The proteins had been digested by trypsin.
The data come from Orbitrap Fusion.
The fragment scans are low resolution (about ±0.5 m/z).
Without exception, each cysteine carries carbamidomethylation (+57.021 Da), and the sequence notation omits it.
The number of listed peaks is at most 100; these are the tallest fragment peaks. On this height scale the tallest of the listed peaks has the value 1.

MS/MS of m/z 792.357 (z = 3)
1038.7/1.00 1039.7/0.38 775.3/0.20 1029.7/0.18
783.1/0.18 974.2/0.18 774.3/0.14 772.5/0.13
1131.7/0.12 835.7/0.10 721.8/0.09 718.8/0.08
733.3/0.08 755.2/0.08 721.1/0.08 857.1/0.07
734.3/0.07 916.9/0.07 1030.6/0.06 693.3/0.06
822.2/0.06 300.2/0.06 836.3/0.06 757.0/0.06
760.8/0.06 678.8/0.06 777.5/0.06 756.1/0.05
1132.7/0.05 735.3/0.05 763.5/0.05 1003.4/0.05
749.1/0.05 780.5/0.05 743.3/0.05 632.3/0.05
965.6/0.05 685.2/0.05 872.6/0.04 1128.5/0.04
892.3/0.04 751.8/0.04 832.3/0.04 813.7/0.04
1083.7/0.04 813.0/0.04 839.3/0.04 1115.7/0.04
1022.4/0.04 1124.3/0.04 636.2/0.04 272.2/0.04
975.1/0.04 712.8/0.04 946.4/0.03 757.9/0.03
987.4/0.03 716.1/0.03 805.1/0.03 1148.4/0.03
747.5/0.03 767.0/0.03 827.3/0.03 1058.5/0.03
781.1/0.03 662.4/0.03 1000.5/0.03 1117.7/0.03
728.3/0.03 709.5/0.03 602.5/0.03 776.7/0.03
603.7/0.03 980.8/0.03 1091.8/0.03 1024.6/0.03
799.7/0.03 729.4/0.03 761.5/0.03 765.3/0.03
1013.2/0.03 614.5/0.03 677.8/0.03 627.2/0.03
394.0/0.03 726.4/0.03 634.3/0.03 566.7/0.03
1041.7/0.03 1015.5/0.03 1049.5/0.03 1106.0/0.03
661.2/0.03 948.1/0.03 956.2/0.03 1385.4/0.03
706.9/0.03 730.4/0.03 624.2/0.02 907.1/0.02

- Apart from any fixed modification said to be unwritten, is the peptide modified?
  No modifications to list.

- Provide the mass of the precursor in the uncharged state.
  M = (m/z − 1.00728) × 3 = 2374.049 Da.

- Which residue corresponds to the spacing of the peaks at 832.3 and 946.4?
  For a gap of 114.1, the match is asparagine (N), with residue mass 114.0.

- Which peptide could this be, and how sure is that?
  IWENYVEGHDEGNVTQENNK
Match confidence: high
Close rivals: none found

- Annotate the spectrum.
  1038.7 (y18++), 1029.7 (y18-H2O++), 974.2 (y17++), 772.5 (b13++), 1131.7 (y19++), 835.7 (y15++), 721.8 (y13++), 733.3 (y6), 300.2 (b2), 632.3 (y5), 1128.5 (b9), 832.3 (y7), 946.4 (y8)

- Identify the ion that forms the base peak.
  The identity of the m/z 1038.7 peak is y18++: the last 18 residues (ENYVEGHDEGNVTQENNK), charge 2+.

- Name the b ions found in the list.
  b2, b9 and b13.

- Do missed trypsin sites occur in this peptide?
  No missed cleavages.

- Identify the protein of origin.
  Ribonuclease (KP509_26G032900, A0A8T2RM75), residues 715 to 734.